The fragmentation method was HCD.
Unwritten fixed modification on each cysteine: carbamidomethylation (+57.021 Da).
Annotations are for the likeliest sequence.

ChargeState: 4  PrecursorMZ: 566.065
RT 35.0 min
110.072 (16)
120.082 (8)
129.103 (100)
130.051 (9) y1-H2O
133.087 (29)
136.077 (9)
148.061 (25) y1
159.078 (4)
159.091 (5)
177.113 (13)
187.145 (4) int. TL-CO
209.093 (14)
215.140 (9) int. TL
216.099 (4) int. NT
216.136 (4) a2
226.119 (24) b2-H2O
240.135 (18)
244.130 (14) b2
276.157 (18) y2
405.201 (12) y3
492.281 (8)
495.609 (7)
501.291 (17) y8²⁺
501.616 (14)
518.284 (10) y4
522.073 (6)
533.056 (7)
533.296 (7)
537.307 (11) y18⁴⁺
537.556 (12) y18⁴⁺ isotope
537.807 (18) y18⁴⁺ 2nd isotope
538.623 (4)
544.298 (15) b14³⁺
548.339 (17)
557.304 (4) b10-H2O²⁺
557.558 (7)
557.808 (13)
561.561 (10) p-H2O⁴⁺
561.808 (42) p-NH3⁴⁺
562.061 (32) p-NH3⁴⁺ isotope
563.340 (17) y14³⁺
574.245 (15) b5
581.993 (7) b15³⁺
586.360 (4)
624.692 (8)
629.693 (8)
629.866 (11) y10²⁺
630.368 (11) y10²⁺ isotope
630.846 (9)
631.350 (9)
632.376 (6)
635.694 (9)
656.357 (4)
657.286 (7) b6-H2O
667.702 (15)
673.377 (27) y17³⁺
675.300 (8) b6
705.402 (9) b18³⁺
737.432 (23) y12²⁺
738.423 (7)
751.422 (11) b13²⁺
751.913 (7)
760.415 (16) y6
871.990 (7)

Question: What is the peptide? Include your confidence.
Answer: DKNTDTLSKKELKELLEKE [almost certain]